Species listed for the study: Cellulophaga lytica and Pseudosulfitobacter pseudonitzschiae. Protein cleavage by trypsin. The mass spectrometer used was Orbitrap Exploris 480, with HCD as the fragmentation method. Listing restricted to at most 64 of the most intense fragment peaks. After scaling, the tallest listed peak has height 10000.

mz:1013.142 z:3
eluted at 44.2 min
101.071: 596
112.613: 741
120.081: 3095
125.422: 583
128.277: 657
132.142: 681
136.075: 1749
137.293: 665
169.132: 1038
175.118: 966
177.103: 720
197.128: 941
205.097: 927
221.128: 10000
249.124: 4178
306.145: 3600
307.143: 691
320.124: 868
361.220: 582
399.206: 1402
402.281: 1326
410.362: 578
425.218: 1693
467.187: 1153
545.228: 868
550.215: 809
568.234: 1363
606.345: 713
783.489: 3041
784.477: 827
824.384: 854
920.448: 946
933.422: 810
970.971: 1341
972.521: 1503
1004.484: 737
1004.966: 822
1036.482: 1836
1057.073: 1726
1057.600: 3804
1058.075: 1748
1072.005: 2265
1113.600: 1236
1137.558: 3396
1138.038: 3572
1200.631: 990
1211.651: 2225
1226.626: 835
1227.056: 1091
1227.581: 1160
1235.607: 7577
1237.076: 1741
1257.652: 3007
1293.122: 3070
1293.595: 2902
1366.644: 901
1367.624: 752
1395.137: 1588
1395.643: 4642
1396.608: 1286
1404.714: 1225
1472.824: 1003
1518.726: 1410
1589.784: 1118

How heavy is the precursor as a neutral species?
It comes to 3036.404 Da, via (m/z − 1.00728) × 3.

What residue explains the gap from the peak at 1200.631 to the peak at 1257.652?
Gap 57.021: glycine (G), residue mass 57.021.

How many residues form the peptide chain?
It contains 28 residues.

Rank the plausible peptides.
TFGFDPVMAMTSYANFGSSNEPNAVKVR
Confidence: 90%

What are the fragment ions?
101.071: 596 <?>
112.613: 741 <?>
120.081: 3095 <F immonium>
125.422: 583 <?>
128.277: 657 <?>
132.142: 681 <?>
136.075: 1749 <Y immonium>
137.293: 665 <?>
169.132: 1038 <int(PV-CO)>
175.118: 966 <y1>
177.103: 720 <int(FG-CO)>
197.128: 941 <int(PV)>
205.097: 927 <int(FG)>
221.128: 10000 <a2>
249.124: 4178 <b2>
306.145: 3600 <b3>
307.143: 691 <?>
320.124: 868 <int(GFD)>
361.220: 582 <?>
399.206: 1402 <int(PVMA)>
402.281: 1326 <y3>
410.362: 578 <?>
425.218: 1693 <?>
467.187: 1153 <?>
545.228: 868 <?>
550.215: 809 <?>
568.234: 1363 <b5>
606.345: 713 <?>
783.489: 3041 <y7>
784.477: 827 <?>
824.384: 854 <?>
920.448: 946 <y17 2+>
933.422: 810 <?>
970.971: 1341 <y18 2+>
972.521: 1503 <?>
1004.484: 737 <?>
1004.966: 822 <?>
1036.482: 1836 <y19 2+>
1057.073: 1726 <?>
1057.600: 3804 <?>
1058.075: 1748 <?>
1072.005: 2265 <y20 2+>
1113.600: 1236 <y10>
1137.558: 3396 <y21 2+>
1138.038: 3572 <?>
1200.631: 990 <y11>
1211.651: 2225 <?>
1226.626: 835 <?>
1227.056: 1091 <?>
1227.581: 1160 <?>
1235.607: 7577 <y23 2+>
1237.076: 1741 <?>
1257.652: 3007 <y12>
1293.122: 3070 <y24 2+>
1293.595: 2902 <?>
1366.644: 901 <y25 2+>
1367.624: 752 <?>
1395.137: 1588 <y26 2+>
1395.643: 4642 <y26 2+ M+1>
1396.608: 1286 <?>
1404.714: 1225 <y13>
1472.824: 1003 <?>
1518.726: 1410 <?>
1589.784: 1118 <y15>

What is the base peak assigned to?
Ion a2 is the peak at m/z 221.128: the first 2 residues (TF), charge 1+, minus CO.

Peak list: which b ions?
b2, b3 and b5.